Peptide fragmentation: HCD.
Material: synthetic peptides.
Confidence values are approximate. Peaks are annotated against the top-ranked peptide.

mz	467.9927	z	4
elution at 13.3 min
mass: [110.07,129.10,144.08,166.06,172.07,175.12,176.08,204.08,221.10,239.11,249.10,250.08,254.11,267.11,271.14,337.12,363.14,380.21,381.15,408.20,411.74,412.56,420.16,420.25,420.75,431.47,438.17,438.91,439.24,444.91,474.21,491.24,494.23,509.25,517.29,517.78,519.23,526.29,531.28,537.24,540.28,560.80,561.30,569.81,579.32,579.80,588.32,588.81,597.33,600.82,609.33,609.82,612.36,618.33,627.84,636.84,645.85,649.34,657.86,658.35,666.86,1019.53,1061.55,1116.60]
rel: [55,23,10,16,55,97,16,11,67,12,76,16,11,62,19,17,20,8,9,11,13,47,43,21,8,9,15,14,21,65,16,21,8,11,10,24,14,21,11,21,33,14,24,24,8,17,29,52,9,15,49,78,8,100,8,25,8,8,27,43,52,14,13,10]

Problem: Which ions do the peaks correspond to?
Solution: 110.07 -> immonium H | 144.08 -> int(NG-CO) | 172.07 -> int(NG) | 175.12 -> y1 | 239.11 -> a2 | 249.10 -> b2-H2O | 267.11 -> b2 | 271.14 -> int(NGV) | 363.14 -> b3-H2O | 380.21 -> y10^3+ | 381.15 -> b3 | 408.20 -> int(HNGV) | 411.74 -> y7-NH3^2+ | 412.56 -> y11^3+ | 420.16 -> b4-H2O | 420.25 -> y7^2+ | 438.17 -> b4 | 444.91 -> y12^3+ | 494.23 -> int(PPSPD) | 509.25 -> a5 | 517.29 -> y9-H2O^2+ | 517.78 -> y9-NH3^2+ | 519.23 -> b5-H2O | 526.29 -> y9^2+ | 537.24 -> b5 | 560.80 -> y10-H2O^2+ | 561.30 -> y10-NH3^2+ | 569.81 -> y10^2+ | 609.33 -> y11-H2O^2+ | 609.82 -> y11-NH3^2+ | 612.36 -> y5 | 618.33 -> y11^2+ | 657.86 -> y12-H2O^2+ | 658.35 -> y12-NH3^2+ | 666.86 -> y12^2+

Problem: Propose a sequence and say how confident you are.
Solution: EHNGVPPSPDRAPPSRR
Assignment confidence: almost certain
Lower-ranked matches: -

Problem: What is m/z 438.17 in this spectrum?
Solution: m/z 438.17 is due to b4, that is, the first 4 residues (EHNG), charge 1+.

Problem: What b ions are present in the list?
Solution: b2, b3, b4 and b5.

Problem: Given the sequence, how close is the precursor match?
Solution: The calculated m/z comes out at 467.9923, for an error of +0.8 ppm.

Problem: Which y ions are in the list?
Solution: y1, y5, y7, y9, y10, y11 and y12.